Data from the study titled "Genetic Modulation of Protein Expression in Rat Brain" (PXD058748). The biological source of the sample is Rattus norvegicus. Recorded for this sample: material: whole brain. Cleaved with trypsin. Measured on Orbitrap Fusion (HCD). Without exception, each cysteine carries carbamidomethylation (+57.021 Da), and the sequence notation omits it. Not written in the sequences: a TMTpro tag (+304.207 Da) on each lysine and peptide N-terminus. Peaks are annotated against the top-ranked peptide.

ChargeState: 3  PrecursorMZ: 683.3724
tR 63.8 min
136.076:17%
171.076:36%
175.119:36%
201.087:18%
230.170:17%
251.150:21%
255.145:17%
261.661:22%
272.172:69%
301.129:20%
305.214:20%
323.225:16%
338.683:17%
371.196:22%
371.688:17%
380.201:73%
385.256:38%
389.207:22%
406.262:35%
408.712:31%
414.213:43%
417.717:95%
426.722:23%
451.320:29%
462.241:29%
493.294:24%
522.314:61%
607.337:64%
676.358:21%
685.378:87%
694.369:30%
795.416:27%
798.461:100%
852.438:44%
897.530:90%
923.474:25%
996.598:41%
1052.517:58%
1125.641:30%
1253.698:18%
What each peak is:
- y1, 175.119
- y2, 272.172
- y3, 385.256
- y4, 522.314
- y4++, 261.661
- y5, 685.378
- y6, 798.461
- y7, 897.530
- y8, 996.598
- y9, 1125.641
- y11, 1253.698
- b1, 406.262
- b2, 493.294
- b3, 607.337
- b4, 694.369
- b5, 795.416
- b6, 852.438
- b7, 923.474
- b8, 1052.517
- y2-NH3, 255.145
- b4-H2O, 676.358
- internal AE, 201.087
- internal HL, 251.150
- internal YH, 301.129
- internal LYH, 414.213
- imm(Y), 136.076
- intact tag, 305.214
Candidates:
1) TSNSTGAEVVLYHLPR: 0.99
Chemical formula: C84[13C]7H147N23[15N]2O28; Calculated monoisotopic mass: 2047.1023 Da; Intensity explained: 72%; Cleavages seen: 15 of 15; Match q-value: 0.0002; Taxon: Rattus norvegicus; Measured neutral mass: 2047.095 Da